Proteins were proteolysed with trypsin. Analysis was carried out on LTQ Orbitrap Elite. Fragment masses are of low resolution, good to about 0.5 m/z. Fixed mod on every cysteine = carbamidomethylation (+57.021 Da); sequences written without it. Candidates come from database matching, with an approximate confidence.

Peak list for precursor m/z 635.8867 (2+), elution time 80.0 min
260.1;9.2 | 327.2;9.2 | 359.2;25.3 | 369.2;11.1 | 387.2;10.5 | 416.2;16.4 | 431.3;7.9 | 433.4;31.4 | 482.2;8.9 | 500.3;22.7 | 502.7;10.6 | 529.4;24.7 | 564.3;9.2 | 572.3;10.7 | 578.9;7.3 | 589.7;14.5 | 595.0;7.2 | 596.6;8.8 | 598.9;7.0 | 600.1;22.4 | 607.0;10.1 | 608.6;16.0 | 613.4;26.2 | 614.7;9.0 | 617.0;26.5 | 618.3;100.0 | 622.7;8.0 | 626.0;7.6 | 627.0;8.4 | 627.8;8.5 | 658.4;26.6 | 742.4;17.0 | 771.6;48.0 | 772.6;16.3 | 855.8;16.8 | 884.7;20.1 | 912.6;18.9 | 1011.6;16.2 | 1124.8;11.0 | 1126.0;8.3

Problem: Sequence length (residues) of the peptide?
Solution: The peptide is 12 residues long.

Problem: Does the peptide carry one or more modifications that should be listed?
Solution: No, there is none to report.

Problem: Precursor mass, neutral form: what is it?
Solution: Using (m/z − 1.00728) × 2, the mass is 1269.759 Da.

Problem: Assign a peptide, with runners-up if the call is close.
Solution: {"SADLLLEIGVIK": "confident"}

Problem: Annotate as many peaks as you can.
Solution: [(260.1, "y2"), (359.2, "y3 or a4"), (369.2, "b4-18"), (387.2, "b4"), (416.2, "y4"), (500.3, "b5"), (529.4, "y5"), (613.4, "b6"), (627.0, "precursor-18^2+"), (658.4, "y6"), (742.4, "b7"), (771.6, "y7"), (772.6, "y7 isotope"), (884.7, "y8"), (912.6, "b9"), (1011.6, "b10")]